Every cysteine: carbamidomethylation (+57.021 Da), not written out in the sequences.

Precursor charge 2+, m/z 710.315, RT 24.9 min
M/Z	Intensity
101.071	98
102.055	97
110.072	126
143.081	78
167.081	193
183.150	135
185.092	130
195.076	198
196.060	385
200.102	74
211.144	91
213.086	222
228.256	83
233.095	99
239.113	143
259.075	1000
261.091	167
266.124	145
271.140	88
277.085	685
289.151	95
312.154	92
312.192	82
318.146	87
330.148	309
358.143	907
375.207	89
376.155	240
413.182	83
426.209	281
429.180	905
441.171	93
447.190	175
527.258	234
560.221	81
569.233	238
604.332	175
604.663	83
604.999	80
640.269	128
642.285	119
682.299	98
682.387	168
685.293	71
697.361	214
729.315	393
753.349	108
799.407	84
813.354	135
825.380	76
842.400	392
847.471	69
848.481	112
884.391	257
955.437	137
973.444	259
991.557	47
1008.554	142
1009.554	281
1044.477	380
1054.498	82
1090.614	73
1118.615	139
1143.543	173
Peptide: EM(ox)VAMLSDTHQAA [99%]
Modifications: oxidation on M2
Elemental formula: C57H94N16O22S2
Theoretical neutral mass: 1418.6170 Da
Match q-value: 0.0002
Protein's organism: Caulobacter vibrioides
Cleavage: one end was not made by the enzyme
Order not shown by the fragments: E1-M2, Q11-A13
Peak annotations: {"immonium Q": 101.071, "a1": 102.055, "immonium H": 110.072, "y2-H2O": 143.081, "QA internal": 200.102, "b2-CH4SO": 213.086, "TH internal": 239.113, "b2-H2O": 259.075, "HQ internal": 266.124, "y3-H2O": 271.140, "b2": 277.085, "y3": 289.151, "b3-CH4SO": 312.154, "M(ox)VA internal": 318.146, "b3-H2O": 358.143, "b3": 376.155, "y4": 426.209, "b4-H2O": 429.180, "SDTH internal": 441.171, "b4": 447.190, "y5": 527.258, "b5-H2O": 560.221, "y6": 642.285, "y7": 729.315, "y8-NH3": 825.380, "y8": 842.400, "y9-H2O": 955.437, "y9": 973.444, "y10": 1044.477, "y11": 1143.543}

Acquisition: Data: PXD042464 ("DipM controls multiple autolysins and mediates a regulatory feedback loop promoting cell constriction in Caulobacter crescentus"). The sample comes from Caulobacter vibrioides. Conditions of this sample: strain: NA1000 derivative; material: cells; extract: anti-FLAG co-immunoprecipitation after formaldehyde crosslinking. Peptides were generated by digestion with trypsin. MS/MS on Q Exactive Plus, fragmentation by HCD.